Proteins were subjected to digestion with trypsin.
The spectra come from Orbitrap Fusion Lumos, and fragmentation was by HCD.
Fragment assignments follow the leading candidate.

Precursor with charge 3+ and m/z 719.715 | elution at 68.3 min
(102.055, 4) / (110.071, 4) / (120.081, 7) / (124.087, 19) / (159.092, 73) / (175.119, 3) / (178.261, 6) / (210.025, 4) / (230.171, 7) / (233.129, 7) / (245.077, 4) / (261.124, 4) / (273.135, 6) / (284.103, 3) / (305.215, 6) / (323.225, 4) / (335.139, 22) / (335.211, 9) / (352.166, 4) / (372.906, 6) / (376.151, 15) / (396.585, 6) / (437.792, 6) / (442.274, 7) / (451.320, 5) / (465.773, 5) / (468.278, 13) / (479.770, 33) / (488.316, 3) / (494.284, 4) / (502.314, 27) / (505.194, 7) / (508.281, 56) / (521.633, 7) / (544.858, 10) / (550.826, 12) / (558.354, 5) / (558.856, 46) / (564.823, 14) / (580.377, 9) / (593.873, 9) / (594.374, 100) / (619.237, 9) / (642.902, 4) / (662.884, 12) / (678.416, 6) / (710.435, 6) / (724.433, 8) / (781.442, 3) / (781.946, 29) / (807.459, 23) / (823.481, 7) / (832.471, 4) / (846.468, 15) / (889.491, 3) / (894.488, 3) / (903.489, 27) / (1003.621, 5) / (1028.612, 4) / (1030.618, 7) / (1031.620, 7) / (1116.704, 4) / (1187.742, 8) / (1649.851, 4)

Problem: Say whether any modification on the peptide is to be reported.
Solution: Yes, the peptide bears a TMTpro tag on the N-terminus and a TMTpro tag on K2.

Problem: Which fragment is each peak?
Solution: 594.374 is b5^2 | 159.092 is Imm-W | 558.856 is b4^2 | 781.946 is b8^2 | 903.489 is b10^2 | 502.314 is b3^2 | 376.151 is int(PYD) | 846.468 is b9^2 | 619.237 is int(PYDEN) | 724.433 is b7^2 | 1187.742 is b5 | 505.194 is int(PYDE) | 233.129 is int(PY-CO) | 120.081 is Imm-F | 442.274 is b1 | 437.792 is b2^2 | 305.215 is tag ion | 1003.621 is b3 | 261.124 is int(PY) | 642.902 is b6^2 | 110.071 is Imm-H | 352.166 is y2 | 102.055 is Imm-E | 245.077 is int(DE) | 1116.704 is b4 | 894.488 is b10-H2O^2

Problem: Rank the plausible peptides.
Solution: (+304.21)-HK(+304.21)ELAPYDENWF
Probability: 99%